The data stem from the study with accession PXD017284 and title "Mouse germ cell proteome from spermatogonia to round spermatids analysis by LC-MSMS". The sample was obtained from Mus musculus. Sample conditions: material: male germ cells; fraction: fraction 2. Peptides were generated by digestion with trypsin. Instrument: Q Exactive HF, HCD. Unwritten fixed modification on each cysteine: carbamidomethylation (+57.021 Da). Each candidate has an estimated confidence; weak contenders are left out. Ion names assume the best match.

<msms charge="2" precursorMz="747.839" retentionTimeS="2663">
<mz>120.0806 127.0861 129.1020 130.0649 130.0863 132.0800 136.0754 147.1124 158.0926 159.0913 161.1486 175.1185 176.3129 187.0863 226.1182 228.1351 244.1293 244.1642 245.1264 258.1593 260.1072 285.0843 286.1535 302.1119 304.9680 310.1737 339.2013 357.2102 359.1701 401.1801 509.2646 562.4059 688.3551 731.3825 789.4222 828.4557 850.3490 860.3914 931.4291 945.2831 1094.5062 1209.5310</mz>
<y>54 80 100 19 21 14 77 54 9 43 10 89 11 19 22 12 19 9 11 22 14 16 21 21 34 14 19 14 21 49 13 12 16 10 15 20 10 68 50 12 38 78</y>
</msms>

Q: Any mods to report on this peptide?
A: Negative.

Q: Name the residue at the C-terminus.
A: Residue: arginine (R).

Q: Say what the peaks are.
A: y1 +R at 175.1185; y5 at 688.3551; y7 +GD at 860.3914; y8 +A at 931.4291; y9 +Y at 1094.5062; y10 +D at 1209.5310; b2 +VW at 286.1535; b3 +D at 401.1801; y1-NH3 at 158.0926; a2 at 258.1593; internal-WD at 302.1119; imm Y at 136.0754; imm W at 159.0913

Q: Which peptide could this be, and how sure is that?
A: VWDYAGDNYVHR (firm, 99%)

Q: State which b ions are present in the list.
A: b2 and b3.

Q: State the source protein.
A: BRCA1-associated protein (Brap, Q99MP8), residues 364 to 375.